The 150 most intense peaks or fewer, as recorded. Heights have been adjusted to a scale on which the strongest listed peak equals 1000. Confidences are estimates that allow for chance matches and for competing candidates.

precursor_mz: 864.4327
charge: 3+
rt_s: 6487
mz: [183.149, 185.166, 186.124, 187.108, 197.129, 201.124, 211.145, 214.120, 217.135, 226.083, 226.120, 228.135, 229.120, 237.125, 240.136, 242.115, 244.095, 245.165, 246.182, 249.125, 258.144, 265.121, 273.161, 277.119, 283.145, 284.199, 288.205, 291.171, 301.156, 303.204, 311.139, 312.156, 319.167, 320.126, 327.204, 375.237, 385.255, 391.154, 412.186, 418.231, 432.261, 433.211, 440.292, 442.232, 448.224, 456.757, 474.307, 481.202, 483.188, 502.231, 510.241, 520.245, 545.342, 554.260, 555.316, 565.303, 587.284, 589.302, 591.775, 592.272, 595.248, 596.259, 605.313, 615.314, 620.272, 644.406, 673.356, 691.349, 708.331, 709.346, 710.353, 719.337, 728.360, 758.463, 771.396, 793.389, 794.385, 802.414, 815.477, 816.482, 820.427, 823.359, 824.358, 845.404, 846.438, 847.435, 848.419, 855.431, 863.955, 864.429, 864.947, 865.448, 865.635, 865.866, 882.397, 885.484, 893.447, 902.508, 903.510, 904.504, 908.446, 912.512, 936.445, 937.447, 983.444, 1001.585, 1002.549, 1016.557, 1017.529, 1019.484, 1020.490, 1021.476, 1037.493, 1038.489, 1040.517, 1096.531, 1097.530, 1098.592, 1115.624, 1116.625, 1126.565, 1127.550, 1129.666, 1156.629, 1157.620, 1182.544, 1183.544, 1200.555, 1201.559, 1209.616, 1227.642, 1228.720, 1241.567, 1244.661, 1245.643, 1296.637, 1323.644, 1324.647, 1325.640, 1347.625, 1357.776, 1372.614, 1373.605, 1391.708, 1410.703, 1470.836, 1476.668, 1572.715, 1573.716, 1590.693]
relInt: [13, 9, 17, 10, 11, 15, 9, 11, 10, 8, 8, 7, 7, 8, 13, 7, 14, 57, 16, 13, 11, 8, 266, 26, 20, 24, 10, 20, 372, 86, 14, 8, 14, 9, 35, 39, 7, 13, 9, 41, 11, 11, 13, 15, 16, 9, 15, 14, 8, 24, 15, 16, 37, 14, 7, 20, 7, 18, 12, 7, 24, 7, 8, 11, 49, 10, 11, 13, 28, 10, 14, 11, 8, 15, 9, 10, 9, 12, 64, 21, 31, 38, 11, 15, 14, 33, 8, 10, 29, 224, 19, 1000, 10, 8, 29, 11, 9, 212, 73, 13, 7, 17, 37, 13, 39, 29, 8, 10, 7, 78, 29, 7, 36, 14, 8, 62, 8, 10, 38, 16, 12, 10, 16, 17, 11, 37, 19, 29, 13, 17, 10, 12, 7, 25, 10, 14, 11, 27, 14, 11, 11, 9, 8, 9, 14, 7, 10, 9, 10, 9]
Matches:
#1 DVEHNIDLTYFENVSGNVAVSIR (very strong, 99%)
PTMs: none
Calculated mass: 2590.2663 Da
Backbone bonds with an ion: 18 of 22
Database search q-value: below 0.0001
Matched peaks: 187.108 (a2) | 240.136 (internal AVS-H2O) | 258.144 (internal AVS) | 288.205 (y2) | 375.237 (y3) | 412.186 (b7^2+) | 474.307 (y4) | 481.202 (b4) | 510.241 (b9-H2O^2+) | 545.342 (y5) | 591.775 (b10-H2O^2+) | 592.272 (b10-H2O^2+ iso1) | 595.248 (b5) | 644.406 (y6) | 708.331 (b6) | 758.463 (y7) | 815.477 (y8) | 816.482 (y8 iso1) | 823.359 (b7) | 824.358 (b7 iso1) | 845.404 (b14^2+) | 864.429 (p^3+) | 885.484 (y9-NH3) | 902.508 (y9) | 903.510 (y9 iso1) | 908.446 (a8) | 936.445 (b8) | 937.447 (b8 iso1) | 1001.585 (y10) | 1019.484 (b9-H2O) | 1020.490 (b9-H2O iso1) | 1037.493 (b9) | 1038.489 (b9 iso1) | 1098.592 (y11-NH3) | 1115.624 (y11) | 1116.625 (y11 iso1) | 1182.544 (b10-H2O) | 1183.544 (b10-H2O iso1) | 1200.555 (b10) | 1201.559 (b10 iso1) | 1227.642 (y12-NH3) | 1244.661 (y12) | 1347.625 (b11) | 1391.708 (y13) | 1476.668 (b12) | 1572.715 (b13-H2O) | 1573.716 (b13-H2O iso1) | 1590.693 (b13)

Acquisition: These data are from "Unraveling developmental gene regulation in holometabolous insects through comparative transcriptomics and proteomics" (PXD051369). Organism(s): Bombyx mori. Sample details: material: whole animal; time: pupa, day 3 post-pupation; stage: pupa. Digestion protease: trypsin. Precursors were fragmented using HCD; instrument: Orbitrap Exploris 480.